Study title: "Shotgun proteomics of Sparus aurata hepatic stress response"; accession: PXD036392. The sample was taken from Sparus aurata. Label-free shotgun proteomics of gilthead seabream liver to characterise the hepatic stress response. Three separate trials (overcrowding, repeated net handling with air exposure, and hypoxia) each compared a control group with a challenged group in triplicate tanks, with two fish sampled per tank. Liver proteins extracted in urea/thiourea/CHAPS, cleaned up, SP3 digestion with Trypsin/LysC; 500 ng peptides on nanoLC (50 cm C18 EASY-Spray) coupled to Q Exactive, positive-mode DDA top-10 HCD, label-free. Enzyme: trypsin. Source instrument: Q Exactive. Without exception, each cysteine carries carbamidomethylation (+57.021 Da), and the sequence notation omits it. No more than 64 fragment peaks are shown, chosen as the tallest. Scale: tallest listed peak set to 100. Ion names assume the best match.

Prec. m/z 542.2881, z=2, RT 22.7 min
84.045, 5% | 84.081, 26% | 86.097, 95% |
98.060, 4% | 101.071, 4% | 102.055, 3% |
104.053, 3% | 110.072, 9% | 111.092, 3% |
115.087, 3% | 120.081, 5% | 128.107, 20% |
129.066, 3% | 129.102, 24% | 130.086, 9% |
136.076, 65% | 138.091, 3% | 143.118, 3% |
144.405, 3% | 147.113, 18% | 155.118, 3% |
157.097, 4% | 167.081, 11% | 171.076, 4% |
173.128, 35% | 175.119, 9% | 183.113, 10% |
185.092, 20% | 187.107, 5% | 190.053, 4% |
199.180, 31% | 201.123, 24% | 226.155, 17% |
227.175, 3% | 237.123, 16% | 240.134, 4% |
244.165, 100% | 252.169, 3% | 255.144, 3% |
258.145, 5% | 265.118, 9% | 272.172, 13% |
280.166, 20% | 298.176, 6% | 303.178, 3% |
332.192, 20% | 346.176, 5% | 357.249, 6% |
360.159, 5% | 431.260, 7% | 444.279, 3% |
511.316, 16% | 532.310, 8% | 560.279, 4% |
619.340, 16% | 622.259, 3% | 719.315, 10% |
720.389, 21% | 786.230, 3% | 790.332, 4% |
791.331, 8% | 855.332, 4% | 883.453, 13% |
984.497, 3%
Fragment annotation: 136.076 imm. Y, 173.128 a2, 84.081 imm. K-17, 201.123 b2, 129.102 y1-18, 720.389 y7, 332.192 y3, 147.113 y1, 619.340 y6, 883.453 y8, 183.113 b2-18, 130.086 y1-17, 532.310 y5, 431.260 y4, 84.045 imm. Q-17, 258.145 y2-17, 346.176 b3-18, 101.071 imm. Q, 984.497 y9
Peptide: VTYTSTVGQK
Estimated probability: 99%
Modifications: none | Chemical formula: C47H78N12O17 | Precursor error: +0.8 ppm | Explained intensity: 38% | Bond coverage: 8 of 9 | Protein: Protein-glutamine gamma-glutamyltransferase 2 (TGM2, A0A671XK09) | Location: 410-419 | Protein's organism: Sparus aurata